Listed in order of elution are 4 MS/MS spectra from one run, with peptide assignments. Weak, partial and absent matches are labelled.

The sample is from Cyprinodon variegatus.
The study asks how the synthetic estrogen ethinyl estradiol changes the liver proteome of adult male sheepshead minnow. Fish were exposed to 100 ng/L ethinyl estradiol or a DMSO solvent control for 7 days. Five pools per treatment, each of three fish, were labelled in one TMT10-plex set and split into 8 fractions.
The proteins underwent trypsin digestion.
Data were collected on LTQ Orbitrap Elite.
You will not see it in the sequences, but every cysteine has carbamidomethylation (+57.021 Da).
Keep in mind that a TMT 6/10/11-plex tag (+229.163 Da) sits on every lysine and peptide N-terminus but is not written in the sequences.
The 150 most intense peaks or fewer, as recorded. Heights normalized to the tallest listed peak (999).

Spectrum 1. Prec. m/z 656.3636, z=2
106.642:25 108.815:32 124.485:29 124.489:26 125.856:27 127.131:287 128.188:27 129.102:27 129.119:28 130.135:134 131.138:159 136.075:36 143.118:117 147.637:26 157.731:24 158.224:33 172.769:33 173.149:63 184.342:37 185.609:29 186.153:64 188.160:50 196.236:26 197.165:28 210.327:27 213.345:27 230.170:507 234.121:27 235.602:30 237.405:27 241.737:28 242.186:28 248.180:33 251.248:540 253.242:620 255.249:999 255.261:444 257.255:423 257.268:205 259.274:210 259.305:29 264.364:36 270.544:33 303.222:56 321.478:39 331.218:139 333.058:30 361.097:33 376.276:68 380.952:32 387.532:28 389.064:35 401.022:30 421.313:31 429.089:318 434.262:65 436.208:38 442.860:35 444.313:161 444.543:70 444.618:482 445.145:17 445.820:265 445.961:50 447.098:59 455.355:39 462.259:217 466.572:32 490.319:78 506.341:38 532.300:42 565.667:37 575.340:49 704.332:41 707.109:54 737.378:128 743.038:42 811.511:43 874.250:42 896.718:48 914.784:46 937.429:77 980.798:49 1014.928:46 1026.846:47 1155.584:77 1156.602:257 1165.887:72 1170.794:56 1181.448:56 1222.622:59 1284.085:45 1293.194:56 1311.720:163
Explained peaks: reporter at 127.131; reporter at 130.135; reporter at 131.138; tag ion at 230.170; a1 at 303.222; b1 at 331.218; y1 at 376.276; a2 at 434.262; b2 at 462.259; y2 at 490.319; b3 at 575.340; y4 at 737.378; parent at 1311.720
Best hit: TMISCNK
Posterior probability: 45%

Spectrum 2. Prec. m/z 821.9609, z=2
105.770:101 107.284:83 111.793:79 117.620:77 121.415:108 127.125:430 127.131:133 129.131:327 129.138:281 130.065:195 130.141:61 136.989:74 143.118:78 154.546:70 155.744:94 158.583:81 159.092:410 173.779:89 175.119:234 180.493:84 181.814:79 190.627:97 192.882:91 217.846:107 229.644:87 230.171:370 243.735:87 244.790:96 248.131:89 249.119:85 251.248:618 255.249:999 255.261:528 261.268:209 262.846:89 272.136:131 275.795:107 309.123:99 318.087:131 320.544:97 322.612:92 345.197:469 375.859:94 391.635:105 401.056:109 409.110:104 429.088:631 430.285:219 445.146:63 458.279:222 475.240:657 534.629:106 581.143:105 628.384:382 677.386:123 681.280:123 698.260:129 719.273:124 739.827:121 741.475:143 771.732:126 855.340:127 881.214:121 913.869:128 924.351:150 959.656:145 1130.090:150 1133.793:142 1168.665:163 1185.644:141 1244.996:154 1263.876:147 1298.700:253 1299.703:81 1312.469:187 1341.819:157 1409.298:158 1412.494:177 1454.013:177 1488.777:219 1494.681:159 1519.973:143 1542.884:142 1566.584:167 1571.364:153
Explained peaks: reporter at 127.125; reporter at 127.131; reporter at 129.131; reporter at 129.138; reporter at 130.141; W immonium at 159.092; y1 at 175.119; tag ion at 230.171; y2-NH3 at 272.136; b1 at 345.197; a2 at 430.285; b2 at 458.279; y3 at 475.240; b4 at 628.384; b5 at 741.475; b9 at 1168.665; y10 at 1185.644; y11 at 1298.700; y11 M+1 at 1299.703
Best hit: DLLGLQLADWNR
Posterior probability: 75%

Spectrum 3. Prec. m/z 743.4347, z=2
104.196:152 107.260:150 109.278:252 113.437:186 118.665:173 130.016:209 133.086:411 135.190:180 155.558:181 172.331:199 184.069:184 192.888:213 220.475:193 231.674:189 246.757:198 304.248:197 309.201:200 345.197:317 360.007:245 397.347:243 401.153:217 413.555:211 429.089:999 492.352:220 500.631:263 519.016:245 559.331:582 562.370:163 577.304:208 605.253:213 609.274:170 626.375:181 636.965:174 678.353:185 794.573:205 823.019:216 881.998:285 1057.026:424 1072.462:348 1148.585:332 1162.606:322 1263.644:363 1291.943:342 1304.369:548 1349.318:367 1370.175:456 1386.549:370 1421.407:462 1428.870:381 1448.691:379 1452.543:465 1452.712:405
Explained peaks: no assignments
Best hit: unknown

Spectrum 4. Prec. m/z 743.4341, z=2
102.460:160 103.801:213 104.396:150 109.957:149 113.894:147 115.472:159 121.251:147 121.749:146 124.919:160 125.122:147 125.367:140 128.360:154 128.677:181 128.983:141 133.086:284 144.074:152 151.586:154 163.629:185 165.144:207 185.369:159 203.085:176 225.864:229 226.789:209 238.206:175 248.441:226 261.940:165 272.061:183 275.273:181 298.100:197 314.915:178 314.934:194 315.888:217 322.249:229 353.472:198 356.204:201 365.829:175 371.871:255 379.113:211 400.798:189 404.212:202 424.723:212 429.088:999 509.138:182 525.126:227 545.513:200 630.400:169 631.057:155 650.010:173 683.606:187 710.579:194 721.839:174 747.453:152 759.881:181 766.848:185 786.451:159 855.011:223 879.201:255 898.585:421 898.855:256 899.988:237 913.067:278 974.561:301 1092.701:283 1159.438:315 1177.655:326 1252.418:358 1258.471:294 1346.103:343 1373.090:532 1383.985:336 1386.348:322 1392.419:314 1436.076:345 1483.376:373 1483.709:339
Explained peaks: no assignments
Best hit: no peptide assigned